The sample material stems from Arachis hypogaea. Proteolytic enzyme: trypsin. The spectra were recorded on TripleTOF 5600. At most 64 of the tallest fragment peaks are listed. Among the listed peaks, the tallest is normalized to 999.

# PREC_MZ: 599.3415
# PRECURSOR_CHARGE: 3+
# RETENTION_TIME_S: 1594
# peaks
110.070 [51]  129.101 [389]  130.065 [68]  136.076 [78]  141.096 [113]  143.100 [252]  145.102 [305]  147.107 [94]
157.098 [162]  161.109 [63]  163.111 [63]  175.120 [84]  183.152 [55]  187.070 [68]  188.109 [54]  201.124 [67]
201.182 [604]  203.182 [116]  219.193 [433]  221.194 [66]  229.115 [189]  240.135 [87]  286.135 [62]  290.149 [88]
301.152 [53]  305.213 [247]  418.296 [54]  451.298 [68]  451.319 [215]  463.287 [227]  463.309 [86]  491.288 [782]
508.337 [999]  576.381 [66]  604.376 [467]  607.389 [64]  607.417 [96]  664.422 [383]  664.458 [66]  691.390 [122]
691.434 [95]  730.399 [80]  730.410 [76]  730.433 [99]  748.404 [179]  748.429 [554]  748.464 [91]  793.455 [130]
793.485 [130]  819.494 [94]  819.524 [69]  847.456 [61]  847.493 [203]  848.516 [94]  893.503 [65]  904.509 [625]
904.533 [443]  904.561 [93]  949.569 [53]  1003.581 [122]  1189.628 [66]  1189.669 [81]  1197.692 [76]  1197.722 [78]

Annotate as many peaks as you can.
m/z 451.32: y1 +K[iTRAQ8plex]
m/z 508.34: y2 +G
m/z 607.42: y3 +V
m/z 664.42: y4 +G
m/z 793.49: y5 +E
m/z 949.57: y7 +GV
m/z 491.29: b1 +[iTRAQ8plex]-W
m/z 604.38: b2 +I
m/z 748.43: b4 +SG
m/z 847.49: b5 +V
m/z 904.51: b6 +G
m/z 1003.58: b7 +V
m/z 1189.67: b9 +EG
m/z 730.41: b4-H2O
m/z 576.38: a2
m/z 129.10: internal GV-CO
m/z 157.10: internal GV
m/z 187.07: internal EG
m/z 201.12: internal IS
m/z 301.15: internal SGVG
m/z 305.21: whole tag

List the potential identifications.
[iTRAQ8plex]-WISGVGVEGVGK[iTRAQ8plex]
P(correct): 99%
Next best: none close

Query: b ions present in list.
b1, b2, b4, b5, b6, b7 and b9.

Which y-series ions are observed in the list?
y1, y2, y3, y4, y5 and y7.

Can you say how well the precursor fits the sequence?
Calculation gives m/z 599.3557, hence an error of -23.7 ppm.